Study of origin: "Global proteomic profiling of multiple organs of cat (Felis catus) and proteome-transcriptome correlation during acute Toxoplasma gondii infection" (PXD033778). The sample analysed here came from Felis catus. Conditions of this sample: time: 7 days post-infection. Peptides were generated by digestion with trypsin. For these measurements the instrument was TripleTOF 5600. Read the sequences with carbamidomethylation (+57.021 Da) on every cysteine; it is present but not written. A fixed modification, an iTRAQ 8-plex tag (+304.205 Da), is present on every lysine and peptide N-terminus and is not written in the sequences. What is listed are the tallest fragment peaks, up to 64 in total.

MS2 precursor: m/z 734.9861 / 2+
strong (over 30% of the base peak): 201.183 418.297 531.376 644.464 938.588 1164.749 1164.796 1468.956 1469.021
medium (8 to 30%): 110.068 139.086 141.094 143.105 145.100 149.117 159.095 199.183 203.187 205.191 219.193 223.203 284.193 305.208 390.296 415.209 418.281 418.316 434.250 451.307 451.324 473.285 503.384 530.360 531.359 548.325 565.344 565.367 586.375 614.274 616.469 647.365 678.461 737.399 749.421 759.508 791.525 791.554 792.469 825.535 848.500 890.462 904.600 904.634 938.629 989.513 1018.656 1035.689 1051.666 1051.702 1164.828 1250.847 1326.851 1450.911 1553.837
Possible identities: {"LILFLNK": "low, 45%", "IILFLNK": "low, 45%"}
Leucine and isoleucine cannot be told apart here.
Observed mass: 1467.958 Da
Peak assignments (best match):
  451.324 y_1 +K
  565.367 y_2 +N
  938.588 y_5 +LFL
  1051.666 y_6 +I
  418.297 b_1 +L
  531.376 b_2 +I
  644.464 b_3 +L
  791.525 b_4 +F
  904.634 b_5 +L
  1018.656 b_6 +N
  548.325 y_2-NH3
  390.296 a_1
  503.384 a_2
  616.469 a_3